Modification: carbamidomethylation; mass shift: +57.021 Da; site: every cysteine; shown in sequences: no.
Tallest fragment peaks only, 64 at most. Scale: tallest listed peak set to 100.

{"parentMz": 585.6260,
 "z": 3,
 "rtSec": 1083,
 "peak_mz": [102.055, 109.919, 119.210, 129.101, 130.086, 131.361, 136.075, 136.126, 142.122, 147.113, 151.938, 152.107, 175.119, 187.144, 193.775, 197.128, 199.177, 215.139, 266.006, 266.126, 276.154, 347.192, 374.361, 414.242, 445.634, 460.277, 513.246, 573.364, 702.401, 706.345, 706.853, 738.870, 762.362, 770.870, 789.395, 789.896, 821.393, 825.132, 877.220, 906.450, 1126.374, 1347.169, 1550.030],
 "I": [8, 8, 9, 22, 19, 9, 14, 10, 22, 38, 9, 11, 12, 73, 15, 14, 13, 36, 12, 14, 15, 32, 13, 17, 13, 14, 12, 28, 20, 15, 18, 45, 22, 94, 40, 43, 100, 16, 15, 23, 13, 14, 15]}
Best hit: LTEM[Oxidation]RDQYELLAEK
Chance of being right: 0.99
Alternative assignments: none found
Mods: oxidation on M4 | Precursor mass error: +0.3 ppm | Order not fixed by the main ion series: M4-Y8
Matched peaks:
147.113 → y_1
276.154 → y_2
347.192 → y_3
460.277 → y_4
573.364 → y_5
702.401 → y_6
706.345 → y_11(2+)
770.870 → y_12(2+)
821.393 → y_13(2+)
215.139 → b_2
129.101 → y_1-H2O
130.086 → y_1-NH3
738.870 → y_12-CH4SO(2+)
762.362 → y_12-NH3(2+)
789.395 → y_13-CH4SO(2+)
197.128 → b_2-H2O
187.144 → a_2
102.055 → Imm-E
136.075 → Imm-Y
706.853 → y_11(2+)+i
789.896 → y_13-CH4SO(2+)+i

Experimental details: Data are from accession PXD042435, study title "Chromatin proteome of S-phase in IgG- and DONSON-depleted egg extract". The sample was prepared from Xenopus laevis. Recorded for this sample: material: egg extract replicating chromatin; fraction: band 09. Proteins were digested with trypsin. Spectra from Orbitrap Fusion Lumos.